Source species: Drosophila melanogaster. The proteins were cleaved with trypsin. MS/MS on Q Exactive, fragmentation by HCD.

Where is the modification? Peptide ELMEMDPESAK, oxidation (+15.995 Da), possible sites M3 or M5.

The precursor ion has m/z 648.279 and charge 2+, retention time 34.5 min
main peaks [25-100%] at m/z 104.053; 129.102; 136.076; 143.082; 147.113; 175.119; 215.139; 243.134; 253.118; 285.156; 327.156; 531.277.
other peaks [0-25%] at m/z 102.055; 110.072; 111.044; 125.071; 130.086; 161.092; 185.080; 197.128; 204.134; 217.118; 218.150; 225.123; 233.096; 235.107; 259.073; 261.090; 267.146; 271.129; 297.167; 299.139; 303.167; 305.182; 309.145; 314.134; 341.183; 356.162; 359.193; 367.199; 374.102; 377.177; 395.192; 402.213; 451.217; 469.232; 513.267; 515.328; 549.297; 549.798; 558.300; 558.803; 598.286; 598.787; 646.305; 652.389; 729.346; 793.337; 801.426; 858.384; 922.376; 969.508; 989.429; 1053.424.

The assignment to M5 agrees with y7 at 793.337 and y8 at 922.376, while the assignment to M3 does not. The peptide is ELMEM[+15.9949]DPESAK; the site is M5.

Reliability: 99%
Peak labels:
y1 +K	147.113
y2 +A	218.150
y3 +S	305.182
y5 +PE	531.277
y6 +D	646.305
y7 +M[+15.9949]	793.337
y8 +E	922.376
y9 +M	1053.424
b2 +EL	243.134
y1-H2O	129.102
y1-NH3	130.086
y5-H2O	513.267
y7-CH4SO	729.346
y8-CH4SO	858.384
y9-CH4SO	989.429
b2-H2O	225.123
b3-H2O	356.162
a1	102.055
a2	215.139
int PES	314.134
imm. M	104.053